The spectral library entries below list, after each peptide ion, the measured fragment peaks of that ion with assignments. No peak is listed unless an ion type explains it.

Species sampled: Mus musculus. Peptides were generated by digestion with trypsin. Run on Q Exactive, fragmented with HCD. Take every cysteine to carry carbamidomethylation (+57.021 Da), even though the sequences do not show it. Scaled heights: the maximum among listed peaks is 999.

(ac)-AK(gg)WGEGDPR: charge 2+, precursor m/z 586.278
* 84.045 | 17 Imm-E-H2O
* 102.055 | 15 Imm-E
* 159.092 | 24 Imm-W
* 175.119 | 87 y1
* 255.145 | 54 y2-NH3
* 272.171 | 999 y2
* 356.193 | 111 b2
* 401.230 | 18 int(K(gg)W-CO)
* 429.222 | 75 int(K(gg)W)
* 444.217 | 19 y4
* 529.749 | 19 y8²⁺
* 542.269 | 23 b3
* 630.283 | 154 y6
* 816.362 | 161 y7
Estimated probability: 0.99